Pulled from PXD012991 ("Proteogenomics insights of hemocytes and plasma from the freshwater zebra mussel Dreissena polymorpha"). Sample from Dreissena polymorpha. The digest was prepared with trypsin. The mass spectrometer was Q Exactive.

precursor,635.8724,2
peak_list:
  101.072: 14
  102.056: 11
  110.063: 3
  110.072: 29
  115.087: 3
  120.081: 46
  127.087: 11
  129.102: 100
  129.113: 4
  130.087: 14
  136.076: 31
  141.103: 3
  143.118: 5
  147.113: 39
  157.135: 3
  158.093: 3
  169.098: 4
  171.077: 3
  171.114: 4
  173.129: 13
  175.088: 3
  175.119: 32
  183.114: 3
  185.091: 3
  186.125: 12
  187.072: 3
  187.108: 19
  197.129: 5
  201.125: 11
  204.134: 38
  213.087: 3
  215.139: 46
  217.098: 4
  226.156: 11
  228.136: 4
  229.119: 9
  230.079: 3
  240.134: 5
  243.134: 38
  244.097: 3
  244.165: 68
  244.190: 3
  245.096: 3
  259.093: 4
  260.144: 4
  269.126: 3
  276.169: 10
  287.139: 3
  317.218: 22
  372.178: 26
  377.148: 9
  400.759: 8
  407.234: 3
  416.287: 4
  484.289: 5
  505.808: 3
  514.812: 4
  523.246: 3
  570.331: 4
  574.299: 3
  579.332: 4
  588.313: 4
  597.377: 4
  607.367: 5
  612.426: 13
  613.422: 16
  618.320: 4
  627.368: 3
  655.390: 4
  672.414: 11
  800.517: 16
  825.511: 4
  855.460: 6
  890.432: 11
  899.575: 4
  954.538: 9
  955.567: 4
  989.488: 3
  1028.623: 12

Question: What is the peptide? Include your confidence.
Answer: LEEVKQQVLGK
Conf.: very strong, 99%
Other possibilities: none found

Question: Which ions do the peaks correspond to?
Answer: 147.11 y1; 204.13 y2; 317.22 y3; 416.29 y4; 672.41 y6; 400.76 y7++; 899.58 y8; 1028.62 y9; 514.81 y9++; 579.33 y10++; 243.13 b2; 372.18 b3; 855.46 b7; 954.54 b8; 129.10 y1-H2O; 130.09 y1-NH3; 186.13 y2-H2O; 187.11 y2-NH3; 655.39 y6-NH3; 505.81 y9-H2O++; 570.33 y10-H2O++; 215.14 a2; 627.37 parent-NH3++; 484.29 int VKQQ; 101.07 imm(Q); 102.06 imm(E)

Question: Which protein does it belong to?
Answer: PDZ domain-containing protein (DPMN_000732, A0A9D4MK47), residues 46 to 56.

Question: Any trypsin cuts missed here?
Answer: Yes, 1: after K5.

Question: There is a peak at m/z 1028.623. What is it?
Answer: That's y9 at m/z 1028.623, in other words the last 9 residues (EVKQQVLGK), charge 1+.

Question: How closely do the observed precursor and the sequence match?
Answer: The error is +0.8 ppm relative to the theoretical m/z of 635.8719.